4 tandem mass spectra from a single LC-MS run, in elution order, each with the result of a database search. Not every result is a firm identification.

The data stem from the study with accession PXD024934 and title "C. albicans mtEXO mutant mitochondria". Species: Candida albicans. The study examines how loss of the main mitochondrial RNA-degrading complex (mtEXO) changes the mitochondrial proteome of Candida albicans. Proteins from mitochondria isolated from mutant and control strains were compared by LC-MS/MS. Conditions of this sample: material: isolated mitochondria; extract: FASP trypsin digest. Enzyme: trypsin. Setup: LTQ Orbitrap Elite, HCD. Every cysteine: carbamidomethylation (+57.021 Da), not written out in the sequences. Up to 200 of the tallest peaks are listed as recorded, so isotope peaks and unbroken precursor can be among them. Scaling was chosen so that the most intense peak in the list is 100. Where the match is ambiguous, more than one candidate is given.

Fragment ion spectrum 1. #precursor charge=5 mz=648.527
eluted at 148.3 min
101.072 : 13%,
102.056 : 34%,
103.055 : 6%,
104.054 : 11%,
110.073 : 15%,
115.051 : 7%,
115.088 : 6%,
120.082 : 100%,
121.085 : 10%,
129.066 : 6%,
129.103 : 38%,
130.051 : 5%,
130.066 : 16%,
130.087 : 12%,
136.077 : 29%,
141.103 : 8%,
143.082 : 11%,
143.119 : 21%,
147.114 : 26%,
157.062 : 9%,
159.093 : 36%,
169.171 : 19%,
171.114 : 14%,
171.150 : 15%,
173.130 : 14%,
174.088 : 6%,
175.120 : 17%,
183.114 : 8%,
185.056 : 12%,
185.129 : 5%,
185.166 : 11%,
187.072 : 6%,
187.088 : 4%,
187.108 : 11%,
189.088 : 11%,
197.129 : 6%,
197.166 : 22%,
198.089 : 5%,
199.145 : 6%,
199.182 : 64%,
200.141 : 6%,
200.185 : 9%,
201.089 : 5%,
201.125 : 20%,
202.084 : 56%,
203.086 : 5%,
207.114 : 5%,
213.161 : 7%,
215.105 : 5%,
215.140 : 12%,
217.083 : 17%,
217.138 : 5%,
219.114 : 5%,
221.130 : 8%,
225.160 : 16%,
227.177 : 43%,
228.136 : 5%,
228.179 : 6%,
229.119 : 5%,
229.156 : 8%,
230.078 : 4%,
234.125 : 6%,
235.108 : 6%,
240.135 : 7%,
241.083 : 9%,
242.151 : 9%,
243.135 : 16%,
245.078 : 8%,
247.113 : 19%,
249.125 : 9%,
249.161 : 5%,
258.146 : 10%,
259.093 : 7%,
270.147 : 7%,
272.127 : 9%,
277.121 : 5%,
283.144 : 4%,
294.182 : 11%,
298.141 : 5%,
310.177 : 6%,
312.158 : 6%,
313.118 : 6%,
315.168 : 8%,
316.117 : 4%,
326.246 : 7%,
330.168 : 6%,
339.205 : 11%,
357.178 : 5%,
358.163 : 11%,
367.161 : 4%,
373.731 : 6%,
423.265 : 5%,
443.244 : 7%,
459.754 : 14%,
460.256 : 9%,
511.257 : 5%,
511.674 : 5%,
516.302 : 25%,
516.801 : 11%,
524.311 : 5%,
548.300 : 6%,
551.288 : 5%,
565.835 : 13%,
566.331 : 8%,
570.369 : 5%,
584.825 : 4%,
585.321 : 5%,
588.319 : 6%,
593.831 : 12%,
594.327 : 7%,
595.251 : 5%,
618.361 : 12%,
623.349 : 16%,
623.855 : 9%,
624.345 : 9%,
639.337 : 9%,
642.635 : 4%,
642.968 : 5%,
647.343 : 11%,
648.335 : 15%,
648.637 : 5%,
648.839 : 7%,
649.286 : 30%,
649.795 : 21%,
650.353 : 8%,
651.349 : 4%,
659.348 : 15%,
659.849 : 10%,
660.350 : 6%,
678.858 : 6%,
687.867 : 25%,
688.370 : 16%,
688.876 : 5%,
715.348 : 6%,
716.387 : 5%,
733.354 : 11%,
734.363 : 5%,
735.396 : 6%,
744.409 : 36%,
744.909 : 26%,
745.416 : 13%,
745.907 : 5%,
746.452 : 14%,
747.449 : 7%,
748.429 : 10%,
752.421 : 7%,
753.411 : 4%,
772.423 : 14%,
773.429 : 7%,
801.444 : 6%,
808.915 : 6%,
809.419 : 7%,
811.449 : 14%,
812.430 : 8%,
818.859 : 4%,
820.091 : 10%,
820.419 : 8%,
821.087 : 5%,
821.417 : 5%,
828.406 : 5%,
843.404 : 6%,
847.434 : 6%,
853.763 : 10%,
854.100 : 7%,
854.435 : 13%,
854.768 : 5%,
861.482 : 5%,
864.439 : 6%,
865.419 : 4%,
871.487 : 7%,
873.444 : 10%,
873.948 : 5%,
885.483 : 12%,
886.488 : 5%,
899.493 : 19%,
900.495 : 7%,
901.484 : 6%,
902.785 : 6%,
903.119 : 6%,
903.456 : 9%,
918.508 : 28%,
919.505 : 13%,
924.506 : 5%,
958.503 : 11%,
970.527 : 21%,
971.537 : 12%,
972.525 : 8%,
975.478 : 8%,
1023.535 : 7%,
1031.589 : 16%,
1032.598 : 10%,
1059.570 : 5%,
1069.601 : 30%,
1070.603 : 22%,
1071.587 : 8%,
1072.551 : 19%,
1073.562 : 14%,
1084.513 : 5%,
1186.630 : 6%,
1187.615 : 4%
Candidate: SNLSEFTGDSHFQWIIEDVLGDKSEVKR picked at isotope +2
Estimated confidence: good, 85%
Close rivals: none
Peak identities: 101.07 (imm(Q)); 102.06 (imm(E)); 110.07 (imm(H)); 120.08 (imm(F)); 121.09 (imm(F) isotope); 159.09 (imm(W)); 174.09 (a2); 175.12 (y1); 185.06 (b2-NH3); 202.08 (b2); 203.09 (b2 isotope); 298.14 (b3-NH3); 312.16 (internal-LSE-H2O); 315.17 (b3); 330.17 (internal-LSE); 358.16 (internal-IED); 373.73 (y6++); 459.75 (y8++); 460.26 (y8++ isotope); 516.30 (y9++); 516.80 (y9++ isotope); 565.84 (y10++); 618.36 (y5); 623.35 (y11++); 623.86 (y11++ isotope); 678.86 (y12-H2O++); 687.87 (y12++); 688.37 (y12++ isotope); 688.88 (y12++ 2nd isotope); 735.40 (y13-H2O++); 744.41 (y13++); 744.91 (y13++ isotope); 745.42 (y13++ 2nd isotope); 746.45 (y6); 818.86 (b14++); 820.09 (y21+++); 820.42 (y21+++ isotope); 853.76 (y22+++); 854.10 (y22+++ isotope); 854.44 (y22+++ 2nd isotope); 854.77 (y22+++ 3rd isotope); 861.48 (y7); 885.48 (y15-NH3++); 901.48 (y8-NH3); 902.79 (y23+++); 903.12 (y23+++ isotope); 903.46 (y23+++ 2nd isotope); 918.51 (y8); 919.51 (y8 isotope); 1031.59 (y9); 1032.60 (y9 isotope)

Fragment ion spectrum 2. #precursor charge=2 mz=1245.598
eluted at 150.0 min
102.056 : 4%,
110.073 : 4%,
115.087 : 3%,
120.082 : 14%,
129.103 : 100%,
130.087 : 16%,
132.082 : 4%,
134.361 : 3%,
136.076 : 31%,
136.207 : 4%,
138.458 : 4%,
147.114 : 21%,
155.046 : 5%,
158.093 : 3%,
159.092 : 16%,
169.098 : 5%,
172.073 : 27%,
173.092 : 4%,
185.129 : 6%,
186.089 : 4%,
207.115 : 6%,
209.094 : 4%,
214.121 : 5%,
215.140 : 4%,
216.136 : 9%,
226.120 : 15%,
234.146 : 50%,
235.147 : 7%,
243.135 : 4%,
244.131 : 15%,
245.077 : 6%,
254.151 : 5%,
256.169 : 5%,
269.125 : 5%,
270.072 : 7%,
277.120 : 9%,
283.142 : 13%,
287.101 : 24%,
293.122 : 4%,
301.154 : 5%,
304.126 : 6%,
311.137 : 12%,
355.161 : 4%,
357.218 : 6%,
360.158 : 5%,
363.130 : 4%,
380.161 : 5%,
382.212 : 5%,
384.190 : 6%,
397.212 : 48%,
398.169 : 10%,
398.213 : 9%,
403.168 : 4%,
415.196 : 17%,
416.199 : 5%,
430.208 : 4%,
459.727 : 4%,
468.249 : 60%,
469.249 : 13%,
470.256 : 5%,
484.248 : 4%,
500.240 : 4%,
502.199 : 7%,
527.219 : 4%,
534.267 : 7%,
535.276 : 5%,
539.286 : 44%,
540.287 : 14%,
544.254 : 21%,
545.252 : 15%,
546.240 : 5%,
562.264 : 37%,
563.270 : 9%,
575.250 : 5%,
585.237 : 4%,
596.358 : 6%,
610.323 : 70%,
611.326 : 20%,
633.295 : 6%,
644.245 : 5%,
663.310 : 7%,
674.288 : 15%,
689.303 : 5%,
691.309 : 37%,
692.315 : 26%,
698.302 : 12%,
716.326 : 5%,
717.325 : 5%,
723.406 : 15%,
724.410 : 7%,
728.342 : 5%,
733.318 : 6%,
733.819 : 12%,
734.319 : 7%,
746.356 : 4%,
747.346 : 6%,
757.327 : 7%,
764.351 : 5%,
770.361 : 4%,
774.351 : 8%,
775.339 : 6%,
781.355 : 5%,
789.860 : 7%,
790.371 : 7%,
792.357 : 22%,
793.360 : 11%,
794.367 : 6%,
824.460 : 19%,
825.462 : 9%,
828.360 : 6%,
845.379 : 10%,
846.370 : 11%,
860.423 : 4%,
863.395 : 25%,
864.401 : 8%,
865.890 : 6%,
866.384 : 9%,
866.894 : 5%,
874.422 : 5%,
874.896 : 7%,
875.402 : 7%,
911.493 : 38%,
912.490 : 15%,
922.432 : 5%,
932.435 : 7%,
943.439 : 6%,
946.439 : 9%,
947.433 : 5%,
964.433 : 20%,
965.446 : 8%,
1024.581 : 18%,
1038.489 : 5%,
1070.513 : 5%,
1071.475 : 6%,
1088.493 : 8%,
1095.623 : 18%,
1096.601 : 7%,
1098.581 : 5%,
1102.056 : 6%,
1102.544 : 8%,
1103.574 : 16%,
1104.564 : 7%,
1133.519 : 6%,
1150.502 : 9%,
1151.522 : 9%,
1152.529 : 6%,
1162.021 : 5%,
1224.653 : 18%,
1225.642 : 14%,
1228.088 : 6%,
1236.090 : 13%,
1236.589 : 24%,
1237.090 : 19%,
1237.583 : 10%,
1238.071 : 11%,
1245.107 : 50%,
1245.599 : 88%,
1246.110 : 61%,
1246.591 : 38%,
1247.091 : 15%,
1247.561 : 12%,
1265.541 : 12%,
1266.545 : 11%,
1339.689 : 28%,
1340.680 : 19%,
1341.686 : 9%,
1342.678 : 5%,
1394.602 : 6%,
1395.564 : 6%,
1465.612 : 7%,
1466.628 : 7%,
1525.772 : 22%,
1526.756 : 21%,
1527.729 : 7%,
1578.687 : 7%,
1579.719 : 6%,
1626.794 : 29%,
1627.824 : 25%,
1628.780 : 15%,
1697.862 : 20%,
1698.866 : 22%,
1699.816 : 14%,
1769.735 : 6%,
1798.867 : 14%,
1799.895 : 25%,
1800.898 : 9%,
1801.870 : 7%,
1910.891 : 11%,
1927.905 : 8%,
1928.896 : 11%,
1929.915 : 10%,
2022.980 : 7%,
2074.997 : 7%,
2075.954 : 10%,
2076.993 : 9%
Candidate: NGDKFETATWDEALSTIAAAYSK picked at isotope +1
Estimated confidence: firm, 99%
Close rivals: none
Peak identities: 102.06 (imm(E)); 120.08 (imm(F)); 129.10 (y1-H2O); 130.09 (y1-NH3); 136.08 (imm(Y)); 147.11 (y1); 155.05 (b2-NH3); 159.09 (imm(W)); 172.07 (b2); 173.09 (internal-TA); 185.13 (internal-AL); 214.12 (internal-AAA); 215.14 (internal-TI); 216.14 (y2-H2O); 234.15 (y2); 235.15 (y2 isotope); 244.13 (internal-DK); 245.08 (internal-DE); 256.17 (internal-IAA); 270.07 (b3-NH3); 277.12 (internal-FE); 287.10 (b3); 301.15 (internal-GDK); 357.22 (internal-TIAA); 397.21 (y3); 398.17 (b4-NH3); 398.21 (y3 isotope); 415.20 (b4); 416.20 (b4 isotope); 468.25 (y4); 469.25 (y4 isotope); 470.26 (y4 2nd isotope); 502.20 (internal-WDEA); 534.27 (a5); 535.28 (a5 isotope); 539.29 (y5); 540.29 (y5 isotope); 544.25 (b5-H2O); 562.26 (b5); 563.27 (b5 isotope); 610.32 (y6); 611.33 (y6 isotope); 663.31 (a6); 674.29 (b6-NH3); 691.31 (b6); 692.32 (b6 isotope); 723.41 (y7); 724.41 (y7 isotope); 733.32 (b13++); 733.82 (b13++ isotope); 734.32 (b13++ 2nd isotope); 774.35 (b7-H2O); 775.34 (b7-NH3); 781.36 (b14-NH3++); 789.86 (b14++); 792.36 (b7); 793.36 (b7 isotope); 794.37 (b7 2nd isotope); 824.46 (y8); 825.46 (y8 isotope); 845.38 (b8-H2O); 846.37 (b8-NH3); 863.40 (b8); 864.40 (b8 isotope); 874.90 (b16-H2O++); 875.40 (b16-H2O++ isotope); 911.49 (y9); 912.49 (y9 isotope); 946.44 (b9-H2O); 964.43 (b9); 1024.58 (y10); 1038.49 (b20-NH3++); 1095.62 (y11); 1102.06 (y20++); 1133.52 (b10-NH3); 1150.50 (b10); 1224.65 (y12); 1236.09 (precursor-H2O++); 1236.59 (precursor-NH3++); 1237.09 (precursor-NH3++ isotope); 1237.58 (precursor-NH3++ 2nd isotope); 1245.11 (precursor++); 1245.60 (precursor++ isotope); 1246.11 (precursor++ 2nd isotope); 1247.56 (b11-H2O); 1265.54 (b11); 1266.55 (b11 isotope); 1339.69 (y13); 1394.60 (b12); 1465.61 (b13); 1466.63 (b13 isotope); 1525.77 (y14); 1578.69 (b14); 1626.79 (y15); 1697.86 (y16); 1698.87 (y16 isotope); 1798.87 (y17); 1910.89 (y18-NH3); 1927.91 (y18); 1928.90 (y18 isotope); 1929.92 (y18 2nd isotope); 2075.00 (y19); 2075.95 (b20-NH3)

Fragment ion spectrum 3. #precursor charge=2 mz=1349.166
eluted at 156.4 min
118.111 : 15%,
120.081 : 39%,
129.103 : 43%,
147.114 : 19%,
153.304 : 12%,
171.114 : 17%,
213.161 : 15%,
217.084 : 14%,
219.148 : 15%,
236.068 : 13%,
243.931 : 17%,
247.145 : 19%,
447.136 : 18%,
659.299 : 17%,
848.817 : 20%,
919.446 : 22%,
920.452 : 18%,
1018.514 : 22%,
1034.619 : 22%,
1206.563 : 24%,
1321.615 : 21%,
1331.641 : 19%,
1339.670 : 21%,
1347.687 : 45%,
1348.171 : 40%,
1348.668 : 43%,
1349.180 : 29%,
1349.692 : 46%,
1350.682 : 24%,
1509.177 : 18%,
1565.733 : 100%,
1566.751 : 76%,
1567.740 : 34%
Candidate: FVLDTDDIVIPFDGESNLSEEITK picked at isotope +1
Estimated confidence: good, 90%
Close rivals: none
Peak identities: 120.08 (imm(F)); 129.10 (y1-H2O); 147.11 (y1); 213.16 (internal-VL); 217.08 (internal-DT); 219.15 (a2); 247.15 (b2); 447.14 (internal-DTDD); 919.45 (b8); 920.45 (b8 isotope); 1018.51 (b9); 1321.62 (y12); 1339.67 (precursor-H2O++); 1348.67 (precursor++); 1349.18 (precursor++ isotope); 1349.69 (precursor++ 2nd isotope); 1565.73 (y14)

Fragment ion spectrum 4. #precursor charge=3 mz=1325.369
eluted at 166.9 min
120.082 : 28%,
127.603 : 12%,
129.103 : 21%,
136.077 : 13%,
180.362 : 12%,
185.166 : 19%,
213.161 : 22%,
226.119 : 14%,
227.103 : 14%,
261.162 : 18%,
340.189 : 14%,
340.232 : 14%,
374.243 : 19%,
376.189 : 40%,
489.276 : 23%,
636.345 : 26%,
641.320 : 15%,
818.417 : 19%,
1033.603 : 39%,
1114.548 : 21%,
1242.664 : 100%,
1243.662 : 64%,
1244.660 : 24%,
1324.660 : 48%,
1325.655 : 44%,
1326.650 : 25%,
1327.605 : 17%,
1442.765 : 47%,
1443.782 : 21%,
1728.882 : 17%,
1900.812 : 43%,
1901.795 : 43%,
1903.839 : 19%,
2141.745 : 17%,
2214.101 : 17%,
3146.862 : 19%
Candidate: VIGCSPQSVLFGQKPLEQEYGVISLPLDVTDIDNIK picked at isotope +2
Estimated confidence: tentative, 55%
Close rivals: none
Peak identities: 120.08 (imm(F)); 129.10 (y1-H2O); 136.08 (imm(Y)); 185.17 (a2); 213.16 (b2); 226.12 (internal-PQ); 261.16 (internal-LF); 340.19 (internal-PLE); 374.24 (y3); 489.28 (y4); 641.32 (internal-PLDVTD); 818.42 (y7); 1242.66 (y11); 1243.66 (y11 isotope); 1244.66 (y11 2nd isotope); 1442.77 (y13)